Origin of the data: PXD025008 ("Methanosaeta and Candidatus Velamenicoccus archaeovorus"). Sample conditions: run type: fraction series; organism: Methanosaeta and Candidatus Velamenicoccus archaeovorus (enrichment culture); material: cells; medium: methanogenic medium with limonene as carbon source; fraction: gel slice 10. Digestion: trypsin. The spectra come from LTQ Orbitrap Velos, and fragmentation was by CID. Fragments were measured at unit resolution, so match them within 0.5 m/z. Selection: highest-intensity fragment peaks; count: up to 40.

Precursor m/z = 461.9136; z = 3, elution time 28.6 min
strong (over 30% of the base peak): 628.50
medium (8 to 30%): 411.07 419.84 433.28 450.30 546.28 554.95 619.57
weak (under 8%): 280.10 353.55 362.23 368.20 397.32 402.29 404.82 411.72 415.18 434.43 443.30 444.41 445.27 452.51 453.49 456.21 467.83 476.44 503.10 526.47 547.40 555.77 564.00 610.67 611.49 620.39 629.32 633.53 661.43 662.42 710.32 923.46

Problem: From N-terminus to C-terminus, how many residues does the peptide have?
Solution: The peptide is 12 residues long.

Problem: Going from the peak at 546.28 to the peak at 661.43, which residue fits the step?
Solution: They sit 115.15 apart, and that matches aspartate (D) (residue mass 115.03).

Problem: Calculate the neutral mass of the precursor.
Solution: Applying (m/z − 1.00728) × 3 yields 1382.719 Da.

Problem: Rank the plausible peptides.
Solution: KFGKDFDLASQK (very strong, 99%)

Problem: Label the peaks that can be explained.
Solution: 404.82: y7²⁺, 411.07: b7-H2O²⁺ or b7-NH3²⁺, 419.84: b7²⁺, 433.28: y4, 434.43: y4+i, 476.44: b8²⁺, 546.28: y5, 547.40: y5+i, 554.95: y10²⁺, 619.57: b11²⁺ or y11-H2O²⁺, 628.50: y11²⁺, 661.43: y6, 662.42: y6+i, 923.46: y8

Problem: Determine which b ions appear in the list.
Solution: b7 and b8.